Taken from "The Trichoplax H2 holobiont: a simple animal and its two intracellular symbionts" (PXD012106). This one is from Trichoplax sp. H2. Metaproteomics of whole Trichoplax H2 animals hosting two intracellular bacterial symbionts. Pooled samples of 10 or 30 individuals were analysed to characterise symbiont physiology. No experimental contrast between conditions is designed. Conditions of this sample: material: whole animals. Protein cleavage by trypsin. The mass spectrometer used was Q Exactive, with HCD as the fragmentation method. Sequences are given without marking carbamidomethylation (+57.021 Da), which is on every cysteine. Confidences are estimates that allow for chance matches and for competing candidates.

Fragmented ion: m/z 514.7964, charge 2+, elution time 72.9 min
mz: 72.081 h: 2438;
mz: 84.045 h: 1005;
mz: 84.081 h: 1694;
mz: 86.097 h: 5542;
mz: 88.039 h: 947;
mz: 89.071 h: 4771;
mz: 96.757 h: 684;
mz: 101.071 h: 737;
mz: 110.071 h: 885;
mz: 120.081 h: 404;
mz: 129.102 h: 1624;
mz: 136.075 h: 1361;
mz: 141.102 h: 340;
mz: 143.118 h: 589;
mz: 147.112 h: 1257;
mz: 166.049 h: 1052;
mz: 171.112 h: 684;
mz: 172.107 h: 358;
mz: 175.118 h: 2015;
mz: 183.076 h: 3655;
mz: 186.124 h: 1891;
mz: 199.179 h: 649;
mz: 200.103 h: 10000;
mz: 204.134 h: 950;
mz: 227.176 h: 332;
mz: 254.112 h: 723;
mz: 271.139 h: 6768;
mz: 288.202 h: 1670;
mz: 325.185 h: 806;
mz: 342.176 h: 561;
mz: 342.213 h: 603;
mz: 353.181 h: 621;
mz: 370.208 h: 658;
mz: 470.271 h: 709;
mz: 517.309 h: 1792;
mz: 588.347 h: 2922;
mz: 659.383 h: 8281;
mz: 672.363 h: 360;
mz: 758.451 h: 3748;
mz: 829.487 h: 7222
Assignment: AQAVAASIAAR, 0.99
Chemical formula: C43H77N15O14
Calculated mass: 1027.5774 Da
Precursor error: +0.8 ppm
Matched intensity: 73%
Order taken from the database: A1-Q2, S7-A10
Interpreted peaks:
y1+ 175.118
y5+ 517.309
y6+ 588.347
y7+ 659.383
y8+ 758.451
y9+ 829.487
b2+ 200.103
b3+ 271.139
b4+ 370.208
y10-H2O++ 470.271
b2-NH3+ 183.076
b3-NH3+ 254.112
b4-NH3+ 353.181
a2+ 172.107
a4+ 342.213
int. AV-CO 143.118
int. AV 171.112
Imm-V 72.081
Imm-Q-NH3 84.045
Imm-L/I 86.097
Imm-Q 101.071